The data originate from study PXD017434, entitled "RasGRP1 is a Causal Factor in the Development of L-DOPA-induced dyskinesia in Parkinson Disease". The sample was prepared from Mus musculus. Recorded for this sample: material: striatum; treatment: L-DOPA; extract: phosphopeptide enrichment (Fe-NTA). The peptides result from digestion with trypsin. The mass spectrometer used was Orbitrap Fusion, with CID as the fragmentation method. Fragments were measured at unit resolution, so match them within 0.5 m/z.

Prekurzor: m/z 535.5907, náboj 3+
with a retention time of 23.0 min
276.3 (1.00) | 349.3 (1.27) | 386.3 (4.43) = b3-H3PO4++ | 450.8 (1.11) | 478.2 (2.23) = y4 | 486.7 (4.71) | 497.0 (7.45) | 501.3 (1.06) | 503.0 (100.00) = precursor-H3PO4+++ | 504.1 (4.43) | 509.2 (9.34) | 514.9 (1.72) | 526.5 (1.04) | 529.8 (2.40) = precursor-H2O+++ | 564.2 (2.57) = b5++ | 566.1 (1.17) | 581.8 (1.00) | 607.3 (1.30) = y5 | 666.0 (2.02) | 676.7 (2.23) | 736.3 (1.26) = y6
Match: (tmt)-DK(tmt)S(ph)EEESSR, firm
Mods: a TMT 6/10/11-plex tag on the N-terminus, a TMT 6/10/11-plex tag on K2 and phosphorylation on S3 | Elemental formula: C56[13C]8H108N15[15N]2O28P | Calculated mass: 1603.7496 Da | Precursor error: +0.4 ppm | Intensity explained: 74% | Backbone bonds with an ion: 3 of 8 | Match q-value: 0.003 | Precursor neutral mass: 1603.750 Da